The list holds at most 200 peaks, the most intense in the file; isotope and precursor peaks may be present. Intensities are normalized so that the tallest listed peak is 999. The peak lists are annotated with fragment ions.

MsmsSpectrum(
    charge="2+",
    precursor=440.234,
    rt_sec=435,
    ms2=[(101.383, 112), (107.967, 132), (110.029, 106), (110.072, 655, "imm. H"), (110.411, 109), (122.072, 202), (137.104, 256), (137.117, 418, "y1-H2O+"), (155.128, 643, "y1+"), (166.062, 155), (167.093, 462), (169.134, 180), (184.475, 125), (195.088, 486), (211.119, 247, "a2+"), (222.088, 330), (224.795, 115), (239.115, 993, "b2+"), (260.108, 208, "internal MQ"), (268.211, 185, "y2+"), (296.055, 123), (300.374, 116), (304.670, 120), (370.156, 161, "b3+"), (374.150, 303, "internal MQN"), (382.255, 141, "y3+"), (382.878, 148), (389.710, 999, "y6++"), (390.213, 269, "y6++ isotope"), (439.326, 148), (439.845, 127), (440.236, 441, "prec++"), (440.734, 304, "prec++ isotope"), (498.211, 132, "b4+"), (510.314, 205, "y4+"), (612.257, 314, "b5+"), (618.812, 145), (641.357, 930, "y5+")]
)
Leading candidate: THMQNIK[Label:13C(6)15N(2)] (confidence 99%)
Modified residues: a heavy SILAC label on K7 | Elemental formula: C30[13C]6H62N10[15N]2O11S | Theoretical neutral mass: 878.4524 Da | Explained intensity: 67% | Cleavages seen: 6 of 6 | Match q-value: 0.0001 | Neutral mass: 878.453 Da | Order taken from the database: none

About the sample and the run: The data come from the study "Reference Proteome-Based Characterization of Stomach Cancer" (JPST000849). This sample is of Homo sapiens origin. Sample details: strain: MKN-74; material: cells; health: stomach cancer; fraction: fraction 7. Protein digestion was performed with trypsin. The instrument was Q Exactive, and the fragmentation method was HCD.